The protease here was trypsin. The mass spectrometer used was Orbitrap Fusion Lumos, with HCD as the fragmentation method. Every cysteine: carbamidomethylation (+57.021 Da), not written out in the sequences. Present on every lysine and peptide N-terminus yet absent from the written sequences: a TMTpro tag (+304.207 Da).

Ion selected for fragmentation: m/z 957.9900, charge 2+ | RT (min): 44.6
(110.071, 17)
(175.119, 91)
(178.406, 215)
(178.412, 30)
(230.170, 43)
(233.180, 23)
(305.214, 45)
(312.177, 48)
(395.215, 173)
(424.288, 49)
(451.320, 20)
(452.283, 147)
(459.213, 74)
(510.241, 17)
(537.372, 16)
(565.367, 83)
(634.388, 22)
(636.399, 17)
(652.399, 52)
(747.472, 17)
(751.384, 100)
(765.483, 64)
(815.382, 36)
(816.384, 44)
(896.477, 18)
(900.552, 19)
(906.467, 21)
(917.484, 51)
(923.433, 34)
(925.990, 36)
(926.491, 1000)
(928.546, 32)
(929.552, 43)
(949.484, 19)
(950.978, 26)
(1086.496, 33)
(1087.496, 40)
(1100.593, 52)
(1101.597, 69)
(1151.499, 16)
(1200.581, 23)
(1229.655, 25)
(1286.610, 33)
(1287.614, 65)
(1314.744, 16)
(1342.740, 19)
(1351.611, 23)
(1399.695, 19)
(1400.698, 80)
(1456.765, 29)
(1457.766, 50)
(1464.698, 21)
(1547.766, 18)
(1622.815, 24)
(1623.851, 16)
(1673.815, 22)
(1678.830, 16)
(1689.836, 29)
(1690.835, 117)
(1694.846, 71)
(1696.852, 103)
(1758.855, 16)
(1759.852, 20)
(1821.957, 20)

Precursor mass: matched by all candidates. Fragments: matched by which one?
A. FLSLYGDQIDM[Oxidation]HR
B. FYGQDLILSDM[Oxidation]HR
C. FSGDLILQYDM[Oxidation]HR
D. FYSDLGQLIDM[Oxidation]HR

Option A.

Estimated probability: 99%
Assigned peaks: y3-CH4SO = 395.215, b1 = 452.283, y6-CH4SO = 751.384, y1 = 175.119, b2 = 565.367, y3 = 459.213, b7 isotope = 1101.597, b4 = 765.483, b7 = 1100.593, b3 = 652.399, b10 isotope = 1457.766, a1 = 424.288, y2 = 312.177, whole tag = 305.214, y9-CH4SO isotope = 1087.496, y6 = 815.382, precursor-CH4SO^2 = 925.990, y8-CH4SO = 923.433, y9-CH4SO = 1086.496, y11-CH4SO = 1286.610, b5 = 928.546, b10 = 1456.765, b3-H2O = 634.388, a5 = 900.552, y12-CH4SO = 1399.695, precursor-NH3^2 = 949.484, y4-CH4SO = 510.241, b4-H2O = 747.472, immonium H = 110.071, a2 = 537.372